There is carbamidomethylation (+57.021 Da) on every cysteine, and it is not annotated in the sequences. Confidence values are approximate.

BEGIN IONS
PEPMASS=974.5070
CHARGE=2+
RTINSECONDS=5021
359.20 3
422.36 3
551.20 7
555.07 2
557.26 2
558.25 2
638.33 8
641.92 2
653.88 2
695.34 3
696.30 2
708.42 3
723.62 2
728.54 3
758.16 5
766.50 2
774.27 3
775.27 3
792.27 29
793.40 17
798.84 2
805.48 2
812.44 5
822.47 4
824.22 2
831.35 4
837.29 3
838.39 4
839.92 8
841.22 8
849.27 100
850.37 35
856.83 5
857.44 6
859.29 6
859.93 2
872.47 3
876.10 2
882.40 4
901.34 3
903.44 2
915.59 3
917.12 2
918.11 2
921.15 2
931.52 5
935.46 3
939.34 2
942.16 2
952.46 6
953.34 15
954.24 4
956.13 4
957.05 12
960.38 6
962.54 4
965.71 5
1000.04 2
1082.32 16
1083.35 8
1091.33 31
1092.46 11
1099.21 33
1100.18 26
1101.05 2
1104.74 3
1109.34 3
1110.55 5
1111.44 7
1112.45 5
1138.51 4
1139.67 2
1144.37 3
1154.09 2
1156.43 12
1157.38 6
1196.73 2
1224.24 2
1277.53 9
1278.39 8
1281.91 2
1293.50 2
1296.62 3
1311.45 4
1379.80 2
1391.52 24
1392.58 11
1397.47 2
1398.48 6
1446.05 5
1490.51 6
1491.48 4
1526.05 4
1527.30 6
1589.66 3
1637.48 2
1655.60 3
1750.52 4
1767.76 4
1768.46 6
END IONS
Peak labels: y4 = 551.20 | y5 = 638.33 | y6 = 695.34 | y7 = 792.27 | y8 = 849.27 | y10 = 1091.33 | y11 = 1277.53 | y12 = 1391.52 | y14 = 1589.66 | y15(2+) = 859.29 | b5 = 557.26 | b7 = 857.44 | b10 = 1156.43 | b13 = 1397.47 | b16 = 1767.76 | y7-H2O = 774.27 | y8-H2O = 831.35 | y9-H2O = 960.38 | b8-H2O = 952.46 | b8-NH3 = 953.34 | b9-NH3 = 1082.32 | b10-H2O = 1138.51 | b12-NH3 = 1293.50 | y7 13C = 793.40 | y8 13C = 850.37 | b8-NH3 13C = 954.24 | b9-NH3 13C = 1083.35 | y10 13C = 1092.46 | b10-H2O 13C = 1139.67 | b10 13C = 1157.38 | y11 13C = 1278.39 | y12 13C = 1392.58
Leading candidate: VMQVVNWLEGPGSEQLR(+6)
Match probability: 0.99
PTMs: a heavy SILAC label on R17
Chemical formula: C79[13C]6H136N24O26S
Calculated monoisotopic mass: 1946.9980 Da
Precursor error: +0.8 ppm
Bonds covered: 11 of 16
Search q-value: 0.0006
From protein: SEC14 domain and spectrin repeat-containing protein 1 (Sestd1, Q80UK0)
Protein positions: 281-297

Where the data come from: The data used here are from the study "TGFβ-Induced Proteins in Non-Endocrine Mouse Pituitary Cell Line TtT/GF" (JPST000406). Source organism: Mus musculus. Experimental condition: strain: TtT/GF; material: cultured cells; silac mix: vehicle (light) and SB431542 TGFβ receptor I inhibitor (heavy); fraction: fraction 4. The digest was prepared with trypsin. The measurements were made on LTQ Orbitrap. Fragment masses are of low resolution, good to about 0.5 m/z.